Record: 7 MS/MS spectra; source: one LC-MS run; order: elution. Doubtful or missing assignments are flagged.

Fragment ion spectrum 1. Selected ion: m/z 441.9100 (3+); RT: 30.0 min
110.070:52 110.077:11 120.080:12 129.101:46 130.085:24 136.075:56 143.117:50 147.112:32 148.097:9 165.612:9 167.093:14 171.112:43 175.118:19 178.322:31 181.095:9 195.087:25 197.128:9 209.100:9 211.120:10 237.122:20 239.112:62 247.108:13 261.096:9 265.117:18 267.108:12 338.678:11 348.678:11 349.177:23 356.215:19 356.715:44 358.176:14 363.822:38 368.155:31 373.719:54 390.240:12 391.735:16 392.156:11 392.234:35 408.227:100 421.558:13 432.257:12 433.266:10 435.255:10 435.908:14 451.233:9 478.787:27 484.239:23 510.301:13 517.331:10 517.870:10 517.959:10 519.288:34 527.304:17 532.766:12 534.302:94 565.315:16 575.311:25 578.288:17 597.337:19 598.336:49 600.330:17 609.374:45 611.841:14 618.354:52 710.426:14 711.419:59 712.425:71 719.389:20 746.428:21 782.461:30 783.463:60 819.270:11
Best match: THEPIHVH(+15.99)PLK
Conf.: 0.70
Not ruled out: none of these [0.30]
Measured neutral mass: 1322.708 Da
Annotated peaks: 110.07 [imm. H], 129.10 [y1-H2O], 130.09 [y1-NH3], 147.11 [y1], 211.12 [a2], 239.11 [b2], 349.18 [b6-H2O 2+], 358.18 [b6 2+], 368.16 [b3], 373.72 [y6 2+], 408.23 [y10 3+], 435.91 [p-H2O 3+], 478.79 [y8 2+], 484.24 [b8 2+], 510.30 [y4], 532.77 [b9 2+], 534.30 [y9-H2O 2+], 578.29 [b5], 609.37 [y5], 611.84 [y10 2+], 746.43 [y6]

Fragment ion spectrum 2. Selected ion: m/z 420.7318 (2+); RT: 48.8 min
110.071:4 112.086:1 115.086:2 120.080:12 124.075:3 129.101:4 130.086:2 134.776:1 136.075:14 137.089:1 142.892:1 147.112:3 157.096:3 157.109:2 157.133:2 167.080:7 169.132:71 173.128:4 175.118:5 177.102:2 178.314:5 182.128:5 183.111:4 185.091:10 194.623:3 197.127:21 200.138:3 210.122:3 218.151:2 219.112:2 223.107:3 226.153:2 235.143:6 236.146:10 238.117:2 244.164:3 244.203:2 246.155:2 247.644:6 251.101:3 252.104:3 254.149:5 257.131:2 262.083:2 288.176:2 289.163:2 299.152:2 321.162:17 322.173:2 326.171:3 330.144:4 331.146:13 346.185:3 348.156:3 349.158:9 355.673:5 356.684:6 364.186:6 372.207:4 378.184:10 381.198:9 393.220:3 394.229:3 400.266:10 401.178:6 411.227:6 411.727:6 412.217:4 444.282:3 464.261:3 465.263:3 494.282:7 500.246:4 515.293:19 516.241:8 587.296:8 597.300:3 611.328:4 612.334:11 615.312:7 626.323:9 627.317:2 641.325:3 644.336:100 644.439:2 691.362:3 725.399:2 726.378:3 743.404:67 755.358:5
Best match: PVEDRPK
Conf.: 0.99
Mods: none | Measured neutral mass: 839.449 Da
Annotated peaks: 112.09 [imm. R-NH3], 129.10 [y1-H2O], 130.09 [y1-NH3], 147.11 [y1], 169.13 [a2], 197.13 [b2], 226.15 [y2-H2O], 244.16 [y2], 299.15 [b5 2+], 326.17 [b3], 372.21 [y6 2+], 400.27 [y3], 401.18 [int. EDR], 411.73 [p-H2O 2+], 412.22 [p-NH3 2+], 500.25 [int. VEDR], 515.29 [y4], 597.30 [b5], 626.32 [y5-H2O], 644.34 [y5], 725.40 [y6-H2O], 726.38 [y6-NH3], 743.40 [y6]

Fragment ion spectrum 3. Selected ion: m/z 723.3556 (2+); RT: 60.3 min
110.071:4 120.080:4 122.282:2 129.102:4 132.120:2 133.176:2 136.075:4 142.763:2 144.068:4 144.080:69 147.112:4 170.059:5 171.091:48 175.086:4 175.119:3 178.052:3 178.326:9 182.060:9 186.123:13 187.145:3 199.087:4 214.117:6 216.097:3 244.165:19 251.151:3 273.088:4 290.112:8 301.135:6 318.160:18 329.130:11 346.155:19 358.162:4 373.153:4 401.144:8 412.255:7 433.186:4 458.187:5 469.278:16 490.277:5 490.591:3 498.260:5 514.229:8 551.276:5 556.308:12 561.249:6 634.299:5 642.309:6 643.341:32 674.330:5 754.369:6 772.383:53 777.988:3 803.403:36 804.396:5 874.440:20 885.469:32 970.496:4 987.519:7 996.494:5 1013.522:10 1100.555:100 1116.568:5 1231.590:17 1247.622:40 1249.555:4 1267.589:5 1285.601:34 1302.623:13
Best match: NVDELAPTDFAPR picked at isotope +1
Conf.: 0.99
Mods: none | Measured neutral mass: 1444.697 Da (M+1 peak)
Annotated peaks: 120.08 [imm. F], 175.12 [y1], 186.12 [a2], 214.12 [b2], 458.19 [b4], 490.28 [y4], 642.31 [b6], 803.40 [y7], 874.44 [y8], 970.50 [y9-NH3], 987.52 [y9], 1116.57 [y10], 1231.59 [y11]

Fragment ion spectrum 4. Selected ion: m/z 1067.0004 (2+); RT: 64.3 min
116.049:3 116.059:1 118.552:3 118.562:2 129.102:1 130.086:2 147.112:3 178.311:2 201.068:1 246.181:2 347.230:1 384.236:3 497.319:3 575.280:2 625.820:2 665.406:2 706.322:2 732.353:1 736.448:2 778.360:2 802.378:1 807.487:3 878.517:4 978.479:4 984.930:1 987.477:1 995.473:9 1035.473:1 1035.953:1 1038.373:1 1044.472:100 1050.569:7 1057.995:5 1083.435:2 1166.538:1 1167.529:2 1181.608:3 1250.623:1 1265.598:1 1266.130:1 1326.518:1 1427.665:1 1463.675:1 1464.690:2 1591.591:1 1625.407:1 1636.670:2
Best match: LNRLPAAAAGDMC(+125.05)M(+15.99)C(+125.05)TVK picked at isotope +2
Conf.: 0.65
Not ruled out: LNRLPAAAAGDM(+15.99)C(+125.05)MC(+125.05)TVK picked at isotope +2 [0.35]
Measured neutral mass: 2131.986 Da (M+2 peak)
Annotated peaks for the leading candidate: 129.10 [y1-H2O], 130.09 [y1-NH3], 147.11 [y1], 246.18 [y2], 347.23 [y3], 384.24 [b3], 497.32 [b4], 575.28 [y4], 665.41 [b6], 736.45 [b7], 807.49 [b8], 878.52 [b9], 1050.57 [b11], 1181.61 [b12]

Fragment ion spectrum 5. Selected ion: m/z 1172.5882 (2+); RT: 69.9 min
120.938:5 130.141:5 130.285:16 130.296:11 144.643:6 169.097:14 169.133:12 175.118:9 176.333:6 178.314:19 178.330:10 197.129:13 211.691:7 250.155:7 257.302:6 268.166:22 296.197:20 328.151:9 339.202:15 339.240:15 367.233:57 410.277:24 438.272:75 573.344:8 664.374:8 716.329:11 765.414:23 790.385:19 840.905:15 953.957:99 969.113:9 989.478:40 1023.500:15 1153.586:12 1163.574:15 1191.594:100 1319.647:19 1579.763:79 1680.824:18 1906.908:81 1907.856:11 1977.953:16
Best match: APVVAPETPYQPAGQFFTNGPR
Conf.: 0.90
Mods: none | Measured neutral mass: 2343.162 Da
Annotated peaks: 169.10 [b2], 169.13 [int. PV-CO], 175.12 [y1], 197.13 [int. PV], 250.16 [b3-H2O], 268.17 [b3], 296.20 [int. PVV], 328.15 [int. PET], 339.24 [a4], 367.23 [b4], 410.28 [a5], 438.27 [b5], 716.33 [int. PETPYQ], 765.41 [b8], 790.39 [y14 2+], 840.91 [y15 2+], 953.96 [y17 2+], 989.48 [y18 2+], 1023.50 [y9], 1153.59 [b11], 1163.57 [p-H2O 2+], 1191.59 [y11], 1319.65 [y12], 1579.76 [y14], 1680.82 [y15], 1906.91 [y17], 1977.95 [y18]

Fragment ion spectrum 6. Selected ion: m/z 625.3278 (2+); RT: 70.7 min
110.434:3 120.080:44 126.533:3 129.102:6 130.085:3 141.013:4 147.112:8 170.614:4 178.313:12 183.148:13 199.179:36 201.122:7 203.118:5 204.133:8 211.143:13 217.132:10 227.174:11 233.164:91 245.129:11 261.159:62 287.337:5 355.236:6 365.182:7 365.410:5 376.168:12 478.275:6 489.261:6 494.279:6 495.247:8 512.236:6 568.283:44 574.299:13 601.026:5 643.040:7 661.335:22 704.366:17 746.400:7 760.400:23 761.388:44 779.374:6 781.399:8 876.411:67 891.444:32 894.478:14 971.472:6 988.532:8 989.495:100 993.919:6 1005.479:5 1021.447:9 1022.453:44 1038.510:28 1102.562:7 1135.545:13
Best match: LPFMVSPAAMGK picked at isotope +1
Conf.: 0.99
Mods: none | Measured neutral mass: 1248.641 Da (M+1 peak)
Annotated peaks: 120.08 [imm. F], 129.10 [y1-H2O], 130.09 [y1-NH3], 147.11 [y1], 183.15 [a2], 204.13 [y2], 211.14 [b2], 376.17 [int. PFM], 568.28 [y11 2+], 574.30 [y6], 661.34 [y7], 760.40 [y8], 891.44 [y9], 1038.51 [y10], 1135.55 [y11]

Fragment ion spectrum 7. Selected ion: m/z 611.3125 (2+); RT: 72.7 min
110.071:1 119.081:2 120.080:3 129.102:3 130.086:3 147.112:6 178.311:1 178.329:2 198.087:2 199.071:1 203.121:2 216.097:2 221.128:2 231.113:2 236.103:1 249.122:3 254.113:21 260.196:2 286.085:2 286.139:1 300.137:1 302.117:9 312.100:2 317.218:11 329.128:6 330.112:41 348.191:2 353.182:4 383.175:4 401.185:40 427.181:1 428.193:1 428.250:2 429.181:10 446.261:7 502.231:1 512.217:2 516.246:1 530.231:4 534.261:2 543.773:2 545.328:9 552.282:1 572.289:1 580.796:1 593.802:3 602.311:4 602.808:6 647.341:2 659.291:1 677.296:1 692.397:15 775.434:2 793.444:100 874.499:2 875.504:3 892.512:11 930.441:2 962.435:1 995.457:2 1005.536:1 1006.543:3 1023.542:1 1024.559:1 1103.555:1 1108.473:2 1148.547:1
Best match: not identified
Measured neutral mass: 1220.610 Da

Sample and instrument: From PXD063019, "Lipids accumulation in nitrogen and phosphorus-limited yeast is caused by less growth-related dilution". Organisms in this study: Yarrowia lipolytica and Rhodotorula toruloides. Cryomilled cells lysed in SDS, reduced, NEM-alkylated, methanol-chloroform precipitated, UPS2 spiked, LysC/trypsin digested, medium-pH reverse-phase fractionated into 24 fractions; label-free DDA on nLC-1200 with Orbitrap Fusion Lumos, 90-min gradient. The sample: strain: IFO0880; material: cells; method: label-free data-dependent acquisition, Orbitrap Fusion Lumos. Proteolytic enzyme: trypsin. Dissociation method: HCD.